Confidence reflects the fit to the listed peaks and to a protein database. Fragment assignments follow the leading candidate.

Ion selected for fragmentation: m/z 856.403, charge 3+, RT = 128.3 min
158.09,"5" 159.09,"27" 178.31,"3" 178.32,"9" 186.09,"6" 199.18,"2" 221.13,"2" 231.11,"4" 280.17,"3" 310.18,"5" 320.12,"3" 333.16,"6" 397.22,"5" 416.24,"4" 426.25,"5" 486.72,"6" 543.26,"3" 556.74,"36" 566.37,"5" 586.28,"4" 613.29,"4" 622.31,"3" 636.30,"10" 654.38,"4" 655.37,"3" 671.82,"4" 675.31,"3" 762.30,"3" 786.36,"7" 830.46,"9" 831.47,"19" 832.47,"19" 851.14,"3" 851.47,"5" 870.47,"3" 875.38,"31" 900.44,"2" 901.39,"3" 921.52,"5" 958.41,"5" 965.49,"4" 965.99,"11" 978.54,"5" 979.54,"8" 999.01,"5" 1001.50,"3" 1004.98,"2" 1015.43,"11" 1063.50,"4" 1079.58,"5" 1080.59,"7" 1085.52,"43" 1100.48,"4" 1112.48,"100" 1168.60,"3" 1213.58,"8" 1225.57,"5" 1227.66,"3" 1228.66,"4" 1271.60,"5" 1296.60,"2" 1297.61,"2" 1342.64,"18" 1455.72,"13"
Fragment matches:
* 426.25 = y4
* 586.28 = y5
* 786.36 = y7
* 901.39 = y8
* 958.41 = y9
* 1015.43 = y10
* 1112.48 = y11
* 556.74 = y11 2+
* 1225.57 = y12
* 613.29 = y12 2+
* 1296.60 = y13
* 762.30 = b9
* 875.38 = b10
* 486.72 = b11 2+
* 1085.52 = b12
* 543.26 = b12 2+
* 1271.60 = b13
* 636.30 = b13 2+
* 1342.64 = b14
* 671.82 = b14 2+
* 1455.72 = b15
* 158.09 = y1-NH3
* 397.22 = internal PLW
* 159.09 = imm W
* 1297.61 = y13 13C
ID: C(pyrocam)AGPGAHAGLPLWALPGGDAEC(cam)PGPR
Certainty: 65%

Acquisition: Species sampled: Homo sapiens. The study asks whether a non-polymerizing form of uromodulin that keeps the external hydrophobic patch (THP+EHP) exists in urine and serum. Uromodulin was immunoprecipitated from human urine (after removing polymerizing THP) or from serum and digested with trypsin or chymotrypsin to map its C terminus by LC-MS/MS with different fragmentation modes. Conditions of this sample: method: Orbitrap Fusion Lumos, trypsin digest, EThcD. Peptides were produced with trypsin as the protease. MS/MS fragmentation: HCD.